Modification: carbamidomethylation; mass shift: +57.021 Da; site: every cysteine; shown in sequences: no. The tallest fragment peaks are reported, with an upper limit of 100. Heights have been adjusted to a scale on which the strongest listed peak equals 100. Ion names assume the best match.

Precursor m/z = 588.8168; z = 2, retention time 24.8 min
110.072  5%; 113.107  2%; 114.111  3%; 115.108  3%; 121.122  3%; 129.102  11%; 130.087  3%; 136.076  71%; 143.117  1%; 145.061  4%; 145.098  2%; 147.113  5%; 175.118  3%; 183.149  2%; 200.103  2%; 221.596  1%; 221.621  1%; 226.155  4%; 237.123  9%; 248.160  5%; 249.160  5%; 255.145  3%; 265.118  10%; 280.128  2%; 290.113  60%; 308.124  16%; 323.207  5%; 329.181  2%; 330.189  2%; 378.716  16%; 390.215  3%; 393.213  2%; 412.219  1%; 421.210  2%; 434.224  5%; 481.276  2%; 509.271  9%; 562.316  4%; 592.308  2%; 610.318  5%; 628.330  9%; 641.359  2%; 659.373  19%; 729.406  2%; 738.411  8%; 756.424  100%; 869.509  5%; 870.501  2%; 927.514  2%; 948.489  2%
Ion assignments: y1-H2O 129.102, y1-NH3 130.087, imm Y 136.076, b1 145.061, y1 147.113, internal PK 226.155, y2 248.160, a2 280.128, b2-H2O 290.113, b2 308.124, internal PPK 323.207, y6++ 330.189, y7++ 378.716, a3 393.213, internal PKGE 412.219, b3 421.210, y4 434.224, internal PPKGE 509.271, y5 562.316, internal PPKGET 610.318, y6-H2O 641.359, y6 659.373, y7-H2O 738.411, y7 756.424, y8 869.509
Peptide matches: {"(+43.01)-TYIPPKGETK": 0.99}
Modified residues: carbamylation on the N-terminus
Chemical formula: C53H85N13O17
Theoretical neutral mass: 1175.6186 Da
Explained intensity: 82%
Bonds covered: 8 of 9

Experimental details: The sample was obtained from Homo sapiens. Experimental condition: material: liver tissue; method: LC-MS/MS, Q Exactive HF. Enzyme used for proteolysis: trypsin. Acquired with HCD fragmentation.